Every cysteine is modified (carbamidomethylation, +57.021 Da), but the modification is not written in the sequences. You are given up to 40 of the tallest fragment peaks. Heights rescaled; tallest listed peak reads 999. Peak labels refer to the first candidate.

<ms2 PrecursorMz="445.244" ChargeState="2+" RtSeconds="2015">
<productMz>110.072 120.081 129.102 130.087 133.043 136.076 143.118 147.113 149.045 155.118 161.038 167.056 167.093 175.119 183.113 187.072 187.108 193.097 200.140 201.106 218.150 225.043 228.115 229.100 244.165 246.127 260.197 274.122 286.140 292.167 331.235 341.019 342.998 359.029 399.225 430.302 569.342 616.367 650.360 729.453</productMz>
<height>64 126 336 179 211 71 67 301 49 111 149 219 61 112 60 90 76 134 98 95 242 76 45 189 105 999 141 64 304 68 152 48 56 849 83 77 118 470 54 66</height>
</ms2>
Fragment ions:
246.127,a2
616.367,y6
129.102,y1-H2O
286.140,int GEV
147.113,y1
218.150,y2
133.043,a1
130.087,y1-NH3
331.235,y3
200.140,y2-H2O
187.072,int GE
399.225,int IGEV
430.302,y4
729.453,y7
274.122,b2
Candidate peptides: {"CIGEVLAK": 0.99}
Modified residues: only the fixed ones
Molecular formula: C38H68N10O12S
Explained intensity: 54%
Source protein: Cytochrome P450 1A2 (CYP1A2, P05177)
Protein's organism: Homo sapiens
Neutral mass: 888.473 Da
Order not fixed by the main ion series: G3-E4

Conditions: The sample material stems from Homo sapiens. Experimental condition: material: liver tissue; method: LC-MS/MS, Q Exactive HF. Digestion of the proteins employed trypsin. Fragmentation | HCD.